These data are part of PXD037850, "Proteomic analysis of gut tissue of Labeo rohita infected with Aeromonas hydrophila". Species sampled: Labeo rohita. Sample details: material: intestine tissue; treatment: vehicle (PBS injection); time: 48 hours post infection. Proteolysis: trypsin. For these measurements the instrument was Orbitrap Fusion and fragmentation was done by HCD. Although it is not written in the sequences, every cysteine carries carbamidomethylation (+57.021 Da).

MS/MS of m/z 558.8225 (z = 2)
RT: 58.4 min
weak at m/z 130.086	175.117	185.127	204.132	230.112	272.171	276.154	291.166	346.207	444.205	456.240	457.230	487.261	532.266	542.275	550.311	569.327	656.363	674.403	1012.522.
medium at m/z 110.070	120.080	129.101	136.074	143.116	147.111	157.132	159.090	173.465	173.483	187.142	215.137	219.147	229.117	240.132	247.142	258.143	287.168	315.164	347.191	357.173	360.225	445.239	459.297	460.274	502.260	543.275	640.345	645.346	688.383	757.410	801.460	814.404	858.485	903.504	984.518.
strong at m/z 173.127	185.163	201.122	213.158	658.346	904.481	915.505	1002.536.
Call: IVFVVGGPGSGK
Confidence in the match: 95%
Modifications: none
Elemental formula: C52H85N13O14
Matched intensity: 35%
Bond coverage: 8 of 11
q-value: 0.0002
Source protein: Adenylate kinase isoenzyme 1 (AK1, A0A498LXQ7)
Position in protein: 10-21
Organism: Labeo rohita
Observed mass: 1115.630 Da
Annotated peaks: F immonium (120.08) | y1-H2O (129.10) | y1-NH3 (130.09) | y1 (147.11) | a2 (185.16) | y2 (204.13) | b2 (213.16) | y3 (291.17) | int(VFV) (346.21) | b3 (360.23) | y5 (445.24) | b4 (459.30) | y6 (502.26) | prec-NH3 2+ (550.31) | y8 (658.35) | y9 (757.41) | y10 (904.48)
Probable second peptide in the scan: ISGGLEVLAEK (2+), giving b2 (201.12) | b3 (258.14) | y2 (276.15) | b4 (315.16) | y3 (347.19) | y4 (460.27) | y6 (688.38) | y7 (801.46) | y8 (858.49) | y9 (915.51) | y10 (1002.54)